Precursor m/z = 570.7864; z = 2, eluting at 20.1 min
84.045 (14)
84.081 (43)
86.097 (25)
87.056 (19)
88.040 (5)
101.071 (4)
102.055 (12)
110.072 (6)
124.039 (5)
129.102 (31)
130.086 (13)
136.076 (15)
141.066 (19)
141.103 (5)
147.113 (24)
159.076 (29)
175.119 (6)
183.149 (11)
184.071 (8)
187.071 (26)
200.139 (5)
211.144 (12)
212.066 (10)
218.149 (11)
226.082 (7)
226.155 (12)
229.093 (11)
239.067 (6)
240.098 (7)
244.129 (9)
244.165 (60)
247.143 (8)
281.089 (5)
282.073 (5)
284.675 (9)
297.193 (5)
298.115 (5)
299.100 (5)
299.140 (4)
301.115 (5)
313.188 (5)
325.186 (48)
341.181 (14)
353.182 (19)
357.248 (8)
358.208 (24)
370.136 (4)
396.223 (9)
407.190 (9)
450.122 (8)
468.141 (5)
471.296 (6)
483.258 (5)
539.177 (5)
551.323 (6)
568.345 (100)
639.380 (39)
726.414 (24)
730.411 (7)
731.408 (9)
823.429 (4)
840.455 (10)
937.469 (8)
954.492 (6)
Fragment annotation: {"y1 +K": 147.113, "y2 +P": 244.165, "y3 +N": 358.208, "y4 +L": 471.296, "y5 +P": 568.345, "y5++": 284.675, "y6 +A": 639.380, "y7 +S": 726.414, "y8 +N": 840.455, "y9 +N": 954.492, "b2 +GE": 187.071, "b3 +N": 301.115, "y1-H2O": 129.102, "y1-NH3": 130.086, "y2-H2O": 226.155, "y3-NH3": 341.181, "y5-NH3": 551.323, "y8-NH3": 823.429, "y9-NH3": 937.469, "a2": 159.076, "PL-CO internal": 183.149, "PL internal": 211.144, "NN internal": 229.093, "PLN internal": 325.186, "APLN internal": 396.223, "E-H2O immonium": 84.045, "K-NH3 immonium": 84.081, "L/I immonium": 86.097, "N immonium": 87.056, "E immonium": 102.055}
First choice: GENNSAPLNPK 0.99
Elemental formula: C47H77N15O18
Calculated mass: 1139.5571 Da
Intensity explained: 73%
Bond coverage: 9 of 10
Precursor neutral mass: 1139.558 Da
Order not shown by the fragments: G1-E2

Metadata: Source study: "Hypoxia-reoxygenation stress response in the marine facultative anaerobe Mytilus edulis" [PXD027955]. Sampled organism(s): Mytilus edulis. Sample conditions: material: digestive gland mitochondria; extract: phosphoprotein enrichment; treatment: normoxic control. The digestion used trypsin. The instrument used was Q Exactive.